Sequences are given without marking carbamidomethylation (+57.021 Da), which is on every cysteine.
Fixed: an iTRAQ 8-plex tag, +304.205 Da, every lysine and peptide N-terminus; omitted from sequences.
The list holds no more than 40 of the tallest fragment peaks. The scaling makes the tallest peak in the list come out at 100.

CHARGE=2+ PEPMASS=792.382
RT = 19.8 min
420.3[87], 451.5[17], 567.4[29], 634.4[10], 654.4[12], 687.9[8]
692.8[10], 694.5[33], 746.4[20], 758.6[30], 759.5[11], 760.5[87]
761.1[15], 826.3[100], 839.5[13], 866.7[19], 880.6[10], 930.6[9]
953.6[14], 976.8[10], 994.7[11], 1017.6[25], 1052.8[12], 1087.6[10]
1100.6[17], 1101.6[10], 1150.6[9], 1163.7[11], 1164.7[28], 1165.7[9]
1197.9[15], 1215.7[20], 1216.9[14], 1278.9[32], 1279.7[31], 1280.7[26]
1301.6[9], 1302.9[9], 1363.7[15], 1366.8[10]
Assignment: DFSGDM(+15.99)CK (98%)
Monoisotopic mass: 1582.7581 Da
Explained intensity: 30%
Bonds covered: 5 of 7
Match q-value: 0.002
Source protein: Nucleolar transcription factor 1 (Ubtf, P25977)
Position in protein: 62-69
Observed mass: 1582.749 Da
Residues the ladder does not order: G4-D5, M6-C7
Annotation:
420.3: b1
451.5: y1
567.4: b2
654.4: b3
758.6: y3
759.5: y3 13C
930.6: y5
1017.6: y6
1164.7: y7
1165.7: y7 13C

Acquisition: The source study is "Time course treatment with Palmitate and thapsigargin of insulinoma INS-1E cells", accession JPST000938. Taxonomy: Rattus rattus. Experimental condition: material: INS-1E insulinoma cells; strain: INS-1E. Protease used: trypsin. Spectra were acquired by CID fragmentation; the instrument was LTQ Orbitrap Velos. MS2 resolution: low (0.5 m/z tolerance).